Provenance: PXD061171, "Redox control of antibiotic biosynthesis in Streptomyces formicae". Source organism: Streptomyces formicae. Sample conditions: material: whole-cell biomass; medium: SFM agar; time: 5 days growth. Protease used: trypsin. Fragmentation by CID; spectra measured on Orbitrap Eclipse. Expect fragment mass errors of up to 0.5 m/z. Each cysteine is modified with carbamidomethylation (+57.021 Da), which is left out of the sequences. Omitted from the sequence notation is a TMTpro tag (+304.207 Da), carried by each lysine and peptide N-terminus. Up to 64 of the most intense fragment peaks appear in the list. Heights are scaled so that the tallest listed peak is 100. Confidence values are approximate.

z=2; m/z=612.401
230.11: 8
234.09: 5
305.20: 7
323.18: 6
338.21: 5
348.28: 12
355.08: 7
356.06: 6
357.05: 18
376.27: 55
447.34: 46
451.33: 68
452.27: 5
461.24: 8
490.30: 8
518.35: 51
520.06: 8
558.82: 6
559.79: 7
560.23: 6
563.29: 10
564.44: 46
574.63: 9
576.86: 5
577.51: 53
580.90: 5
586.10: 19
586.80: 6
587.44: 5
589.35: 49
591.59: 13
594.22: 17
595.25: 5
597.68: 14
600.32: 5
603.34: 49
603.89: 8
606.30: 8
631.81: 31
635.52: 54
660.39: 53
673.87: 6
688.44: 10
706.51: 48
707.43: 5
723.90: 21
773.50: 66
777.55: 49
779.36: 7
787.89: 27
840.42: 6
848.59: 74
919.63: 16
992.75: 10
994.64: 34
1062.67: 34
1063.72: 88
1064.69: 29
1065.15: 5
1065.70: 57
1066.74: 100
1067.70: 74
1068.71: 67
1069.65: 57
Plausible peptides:
- AAAAALK - 99%
Modified residues: only the fixed ones | Calculated monoisotopic mass: 1222.7895 Da | Share of listed intensity explained: 44% | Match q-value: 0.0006 | Order not fixed by the main ion series: none
Labelled peaks: 348.28 is a1; 376.27 is b1; 447.34 is b2; 451.33 is y1; 452.27 is y1 M+1; 490.30 is a3; 518.35 is b3; 564.44 is y2; 589.35 is b4; 603.34 is prec-H2O²⁺; 635.52 is y3; 660.39 is b5; 688.44 is y4-H2O; 706.51 is y4; 707.43 is y4 M+1; 773.50 is b6; 777.55 is y5; 848.59 is y6